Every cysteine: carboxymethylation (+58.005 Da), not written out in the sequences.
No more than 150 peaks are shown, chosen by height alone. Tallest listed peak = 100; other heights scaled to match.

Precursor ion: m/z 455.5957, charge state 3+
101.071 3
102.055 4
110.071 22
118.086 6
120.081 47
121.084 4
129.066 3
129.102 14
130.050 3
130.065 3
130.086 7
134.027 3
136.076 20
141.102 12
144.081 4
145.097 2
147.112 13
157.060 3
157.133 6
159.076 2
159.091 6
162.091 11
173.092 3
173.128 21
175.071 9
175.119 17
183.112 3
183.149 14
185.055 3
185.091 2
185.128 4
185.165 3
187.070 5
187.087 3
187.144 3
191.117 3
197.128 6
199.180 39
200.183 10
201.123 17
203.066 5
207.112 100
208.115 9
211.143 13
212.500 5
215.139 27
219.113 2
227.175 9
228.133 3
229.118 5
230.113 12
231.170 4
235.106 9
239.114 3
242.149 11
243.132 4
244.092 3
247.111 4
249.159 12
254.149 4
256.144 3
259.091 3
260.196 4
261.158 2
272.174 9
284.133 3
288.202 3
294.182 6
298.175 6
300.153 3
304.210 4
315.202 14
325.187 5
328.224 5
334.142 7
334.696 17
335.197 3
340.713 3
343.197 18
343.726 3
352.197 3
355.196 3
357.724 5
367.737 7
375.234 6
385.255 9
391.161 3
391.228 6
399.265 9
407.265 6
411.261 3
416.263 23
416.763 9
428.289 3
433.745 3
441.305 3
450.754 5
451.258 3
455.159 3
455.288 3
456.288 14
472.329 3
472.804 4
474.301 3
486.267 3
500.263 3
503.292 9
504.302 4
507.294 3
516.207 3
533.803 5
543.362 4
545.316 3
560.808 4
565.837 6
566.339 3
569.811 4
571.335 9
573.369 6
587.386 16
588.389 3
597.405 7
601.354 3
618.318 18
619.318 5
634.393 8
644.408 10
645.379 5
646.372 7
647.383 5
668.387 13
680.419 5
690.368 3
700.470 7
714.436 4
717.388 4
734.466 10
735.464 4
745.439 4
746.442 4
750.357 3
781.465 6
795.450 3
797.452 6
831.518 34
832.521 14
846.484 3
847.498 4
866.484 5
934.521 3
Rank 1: SFADLPHRPLLV
Confidence in the match: 85%
Modified residues: none
Precursor neutral mass: 1363.765 Da
Specificity: one end was not made by the enzyme
Peak labels: 118.086 [y1] | 231.170 [y2] | 441.305 [y4] | 597.405 [y5] | 734.466 [y6] | 367.737 [y6^2] | 831.518 [y7] | 416.263 [y7^2] | 472.804 [y8^2] | 565.837 [y10^2] | 235.106 [b2] | 750.357 [b7-H2O] | 207.112 [a2] | 300.153 [ADL internal] | 334.142 [FAD internal] | 504.302 [LPHR internal] | 601.354 [PHRPL internal] | 714.436 [PHRPLL internal] | 110.071 [imm H] | 120.081 [imm F] | 121.084 [imm F+i] | 208.115 [a2+i] | 416.763 [y7^2+i] | 566.339 [y10^2+i] | 735.464 [y6+i] | 832.521 [y7+i]

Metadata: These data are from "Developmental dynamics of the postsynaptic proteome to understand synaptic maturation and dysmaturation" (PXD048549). The study's record names Callithrix jacchus and Mus musculus. Conditions of this sample: health: normal; time: adult; extract: postsynaptic density fraction. Digestion protease: trypsin. Data were collected with HCD fragmentation on Q Exactive HF-X.